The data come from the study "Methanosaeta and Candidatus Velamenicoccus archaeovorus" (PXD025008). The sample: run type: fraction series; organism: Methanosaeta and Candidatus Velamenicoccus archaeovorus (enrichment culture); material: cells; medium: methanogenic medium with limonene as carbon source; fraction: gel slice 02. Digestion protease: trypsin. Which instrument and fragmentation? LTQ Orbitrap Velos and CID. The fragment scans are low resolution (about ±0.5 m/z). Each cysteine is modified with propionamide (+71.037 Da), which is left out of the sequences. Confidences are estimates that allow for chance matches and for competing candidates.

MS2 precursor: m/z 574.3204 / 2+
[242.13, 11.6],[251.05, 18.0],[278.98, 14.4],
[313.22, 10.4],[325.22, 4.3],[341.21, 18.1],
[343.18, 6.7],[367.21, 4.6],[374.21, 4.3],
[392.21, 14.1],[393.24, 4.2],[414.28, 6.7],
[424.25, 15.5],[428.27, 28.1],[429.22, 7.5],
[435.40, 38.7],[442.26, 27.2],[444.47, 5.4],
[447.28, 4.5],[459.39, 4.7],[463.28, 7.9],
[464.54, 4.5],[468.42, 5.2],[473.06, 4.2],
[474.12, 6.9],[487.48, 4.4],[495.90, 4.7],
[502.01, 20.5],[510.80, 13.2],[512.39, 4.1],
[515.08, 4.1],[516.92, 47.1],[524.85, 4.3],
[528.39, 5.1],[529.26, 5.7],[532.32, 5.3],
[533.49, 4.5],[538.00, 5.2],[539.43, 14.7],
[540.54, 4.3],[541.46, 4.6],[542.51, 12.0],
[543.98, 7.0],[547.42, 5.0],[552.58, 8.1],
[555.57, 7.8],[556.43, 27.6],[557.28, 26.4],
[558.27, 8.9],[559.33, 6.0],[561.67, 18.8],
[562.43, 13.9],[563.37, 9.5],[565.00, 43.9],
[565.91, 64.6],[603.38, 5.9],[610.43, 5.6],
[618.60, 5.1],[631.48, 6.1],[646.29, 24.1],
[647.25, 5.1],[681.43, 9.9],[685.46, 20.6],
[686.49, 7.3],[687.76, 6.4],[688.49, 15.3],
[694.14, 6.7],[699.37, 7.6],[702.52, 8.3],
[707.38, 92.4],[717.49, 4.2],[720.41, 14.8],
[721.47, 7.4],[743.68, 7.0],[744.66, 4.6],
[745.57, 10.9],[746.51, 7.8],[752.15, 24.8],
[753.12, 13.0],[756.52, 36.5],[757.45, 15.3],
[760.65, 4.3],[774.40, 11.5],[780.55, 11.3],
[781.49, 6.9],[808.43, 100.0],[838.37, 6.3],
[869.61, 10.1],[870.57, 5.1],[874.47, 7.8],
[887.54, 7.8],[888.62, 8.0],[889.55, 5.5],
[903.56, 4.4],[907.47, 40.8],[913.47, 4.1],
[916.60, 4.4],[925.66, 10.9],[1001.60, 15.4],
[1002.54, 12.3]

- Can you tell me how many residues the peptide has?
  A total of 10 residues.

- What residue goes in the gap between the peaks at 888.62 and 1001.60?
  Gap 112.98: leucine or isoleucine (L/I), residue mass 113.08.

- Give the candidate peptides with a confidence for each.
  {"DYLAKEPAIK": 0.99}

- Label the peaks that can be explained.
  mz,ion
242.13,y2-H2O
251.05,a2
313.22,y3-H2O
374.21,b3-H2O
392.21,b3
393.24,b3 iso1
428.27,y4
429.22,y4 iso1
435.40,y8²⁺
463.28,b4
516.92,y9²⁺
565.00,p-H2O²⁺
685.46,y6
686.49,y6 iso1
720.41,b6
721.47,b6 iso1
756.52,y7
757.45,y7 iso1
869.61,y8
888.62,b8
889.55,b8 iso1
1001.60,b9
1002.54,b9 iso1

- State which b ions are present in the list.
  b3, b4, b6, b8 and b9.